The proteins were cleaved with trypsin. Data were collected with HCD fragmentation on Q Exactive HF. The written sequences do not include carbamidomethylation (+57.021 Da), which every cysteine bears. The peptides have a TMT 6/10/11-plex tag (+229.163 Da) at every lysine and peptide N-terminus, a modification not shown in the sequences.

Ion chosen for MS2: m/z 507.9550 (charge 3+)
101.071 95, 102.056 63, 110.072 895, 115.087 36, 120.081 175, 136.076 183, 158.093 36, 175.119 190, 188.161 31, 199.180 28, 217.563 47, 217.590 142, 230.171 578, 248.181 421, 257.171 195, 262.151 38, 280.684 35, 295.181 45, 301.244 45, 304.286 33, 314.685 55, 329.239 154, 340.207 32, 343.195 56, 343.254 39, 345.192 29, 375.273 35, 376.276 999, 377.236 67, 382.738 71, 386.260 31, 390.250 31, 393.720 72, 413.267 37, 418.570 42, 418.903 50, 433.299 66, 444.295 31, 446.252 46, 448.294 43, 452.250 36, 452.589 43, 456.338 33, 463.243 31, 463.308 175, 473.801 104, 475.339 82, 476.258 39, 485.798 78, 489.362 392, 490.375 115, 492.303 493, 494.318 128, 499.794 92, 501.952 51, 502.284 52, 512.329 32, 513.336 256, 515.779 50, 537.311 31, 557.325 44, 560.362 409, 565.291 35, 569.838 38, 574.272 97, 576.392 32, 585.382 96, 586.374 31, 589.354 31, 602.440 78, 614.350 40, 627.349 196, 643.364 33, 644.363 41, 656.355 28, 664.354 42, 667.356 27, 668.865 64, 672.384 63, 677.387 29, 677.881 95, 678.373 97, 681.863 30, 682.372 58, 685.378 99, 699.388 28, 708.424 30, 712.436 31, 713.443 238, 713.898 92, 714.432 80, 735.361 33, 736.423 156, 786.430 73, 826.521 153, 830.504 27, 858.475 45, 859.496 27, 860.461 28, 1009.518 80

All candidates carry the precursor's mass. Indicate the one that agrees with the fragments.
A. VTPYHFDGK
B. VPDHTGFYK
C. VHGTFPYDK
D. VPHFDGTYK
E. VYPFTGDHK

Answer: E

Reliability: secure, 99%
Interpreted peaks:
376.276	y1 +K
513.336	y2 +H
257.171	y2^2
314.685	y3^2 +D
685.378	y4 +G
343.195	y4^2
786.430	y5 +T
393.720	y5^2
515.779	y7^2 +PF
329.239	b1 +V
492.303	b2 +Y
589.354	b3 +P
736.423	b4 +F
1009.518	b7 +TGD
301.244	a1
708.424	a4
501.952	prec-18^3
502.284	prec-17^3
110.072	imm. H
120.081	imm. F
136.076	imm. Y
230.171	intact tag